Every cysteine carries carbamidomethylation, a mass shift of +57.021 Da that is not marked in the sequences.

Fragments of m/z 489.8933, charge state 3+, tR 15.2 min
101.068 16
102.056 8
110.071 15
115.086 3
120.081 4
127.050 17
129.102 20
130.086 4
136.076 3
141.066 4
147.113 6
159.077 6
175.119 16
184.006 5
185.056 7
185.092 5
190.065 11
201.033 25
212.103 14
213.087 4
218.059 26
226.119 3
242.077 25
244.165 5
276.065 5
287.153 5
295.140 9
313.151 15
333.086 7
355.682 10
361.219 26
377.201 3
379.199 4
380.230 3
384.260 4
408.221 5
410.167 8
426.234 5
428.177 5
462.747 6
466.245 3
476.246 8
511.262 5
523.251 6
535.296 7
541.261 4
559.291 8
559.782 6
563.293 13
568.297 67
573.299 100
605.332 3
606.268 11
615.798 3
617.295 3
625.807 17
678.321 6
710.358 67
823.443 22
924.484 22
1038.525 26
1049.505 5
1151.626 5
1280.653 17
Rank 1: GCDPNTLHPDSVR
P(correct): 99%
Modified residues: only the fixed ones
Precursor mass error: +0.6 ppm
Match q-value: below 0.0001
Neutral mass: 1466.658 Da
Residues the ladder does not order: G1-C2, S11-V12
Identified fragments:
110.071  imm. H
175.119  y1+
185.092  DP-CO internal
190.065  a2+
212.103  PN internal
213.087  DP internal
218.059  b2+
276.065  CD internal
287.153  y5++
295.140  PNT-H2O internal
313.151  PNT internal
333.086  b3+
355.682  y6++
361.219  y3+
379.199  y10+++
426.234  PNTL internal
428.177  DPNT internal
462.747  y8++
476.246  y4+
511.262  y9-NH3++
559.291  y10-H2O++
559.782  y10-NH3++
563.293  PNTLH internal
568.297  y10++
573.299  y5+
617.295  y11-NH3++
625.807  y11++
710.358  y6+
823.443  y7+
924.484  y8+
1038.525  y9+

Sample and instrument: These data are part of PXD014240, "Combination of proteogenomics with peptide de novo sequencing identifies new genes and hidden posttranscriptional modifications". Sample origin: Sordaria macrospora. The sample: strain: R19027 (wild type); genotype: wild type; genome: PRJNA391581; material: mycelium; time: 7 days; medium: BMM liquid medium; method: trypsin digestion, pH 8. Proteolysis: trypsin.